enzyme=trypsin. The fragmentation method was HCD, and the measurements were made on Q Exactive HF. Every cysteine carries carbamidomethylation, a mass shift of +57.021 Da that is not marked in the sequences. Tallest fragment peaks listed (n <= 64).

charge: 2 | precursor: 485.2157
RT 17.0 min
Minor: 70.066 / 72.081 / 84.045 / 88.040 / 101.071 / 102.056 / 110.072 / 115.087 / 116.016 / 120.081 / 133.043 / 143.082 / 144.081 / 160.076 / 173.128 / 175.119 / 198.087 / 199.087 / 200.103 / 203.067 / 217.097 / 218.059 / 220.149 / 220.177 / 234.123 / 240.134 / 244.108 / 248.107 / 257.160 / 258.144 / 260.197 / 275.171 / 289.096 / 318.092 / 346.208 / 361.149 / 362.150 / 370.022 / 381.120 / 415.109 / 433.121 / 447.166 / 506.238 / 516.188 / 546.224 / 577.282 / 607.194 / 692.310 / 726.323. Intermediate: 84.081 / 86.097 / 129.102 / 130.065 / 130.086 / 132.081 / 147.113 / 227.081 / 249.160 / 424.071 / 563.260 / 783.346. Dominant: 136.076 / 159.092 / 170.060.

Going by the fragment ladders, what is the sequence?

Precursor record: m/z 485.2157 | charge 2+ | neutral mass 968.417 Da.

In the y series, reading runs from the C-terminus and begins at water plus a proton (19.018):
y1 147.113: +128.095 = K
y2 275.171: +128.058 = Q
y3 346.208: +71.037 = A
y4 506.238: +160.030 = C(+57.02)
y5 563.260: +57.022 = G
y6 726.323: +163.063 = Y
y7 783.346: +57.023 = G
Difference between MH+ and the last y ion: 186.08 = W

The peptide assignment is WGYGCAQK, for which the calculated mass is 968.417 Da.

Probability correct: 99%
Assignments: 84.045 immonium Q-NH3, 84.081 immonium K-NH3, 101.071 immonium Q, 129.102 y1-H2O, 130.086 y1-NH3, 133.043 immonium C(cam), 136.076 immonium Y, 147.113 y1, 159.092 immonium W, 244.108 b2, 257.160 y2-H2O, 258.144 y2-NH3, 275.171 y2, 289.096 internal-GCA, 346.208 y3, 381.120 internal-YGC, 506.238 y4, 563.260 y5, 726.323 y6, 783.346 y7